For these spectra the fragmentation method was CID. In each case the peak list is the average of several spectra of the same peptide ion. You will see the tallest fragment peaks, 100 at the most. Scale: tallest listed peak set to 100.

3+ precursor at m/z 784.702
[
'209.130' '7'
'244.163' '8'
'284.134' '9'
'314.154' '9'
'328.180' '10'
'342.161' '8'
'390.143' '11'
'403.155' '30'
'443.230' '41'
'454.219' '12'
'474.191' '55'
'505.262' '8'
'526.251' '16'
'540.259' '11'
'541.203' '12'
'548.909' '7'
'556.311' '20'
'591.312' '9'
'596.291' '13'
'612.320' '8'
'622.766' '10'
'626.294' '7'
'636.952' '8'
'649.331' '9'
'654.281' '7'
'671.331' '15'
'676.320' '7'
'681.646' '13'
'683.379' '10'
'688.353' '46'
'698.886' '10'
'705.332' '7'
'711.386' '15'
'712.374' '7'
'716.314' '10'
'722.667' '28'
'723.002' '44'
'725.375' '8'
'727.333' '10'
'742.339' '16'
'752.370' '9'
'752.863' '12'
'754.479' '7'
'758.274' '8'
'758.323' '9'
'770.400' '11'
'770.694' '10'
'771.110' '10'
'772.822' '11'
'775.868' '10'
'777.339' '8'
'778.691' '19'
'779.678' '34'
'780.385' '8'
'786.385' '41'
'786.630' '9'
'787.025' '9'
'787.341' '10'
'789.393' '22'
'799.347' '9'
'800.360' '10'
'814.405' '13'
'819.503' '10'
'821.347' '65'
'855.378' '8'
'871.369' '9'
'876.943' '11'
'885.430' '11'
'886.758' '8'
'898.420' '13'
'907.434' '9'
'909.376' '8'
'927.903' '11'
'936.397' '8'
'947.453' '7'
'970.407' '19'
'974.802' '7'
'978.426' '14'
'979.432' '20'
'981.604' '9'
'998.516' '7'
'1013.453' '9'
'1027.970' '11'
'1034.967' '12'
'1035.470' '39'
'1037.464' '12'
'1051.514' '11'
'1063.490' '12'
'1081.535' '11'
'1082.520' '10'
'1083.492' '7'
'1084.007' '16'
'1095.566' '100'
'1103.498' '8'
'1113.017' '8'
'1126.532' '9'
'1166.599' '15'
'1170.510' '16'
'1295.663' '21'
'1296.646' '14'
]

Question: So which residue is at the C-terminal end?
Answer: Residue: arginine (R).

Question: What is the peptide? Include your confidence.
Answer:
* WPLTGGVPNEMSLDEDHAVER (prob. 0.99)

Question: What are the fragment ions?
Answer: 284.134 is b2, 722.667 is y20^3, 723.002 is y20^3 iso1, 772.822 is y13^2, 778.691 is precursor-18^3, 821.347 is y14^2, 855.378 is y7, 927.903 is y17^2, 970.407 is y8, 978.426 is y18^2, 1034.967 is y19^2, 1051.514 is b10, 1083.492 is y9, 1170.510 is y10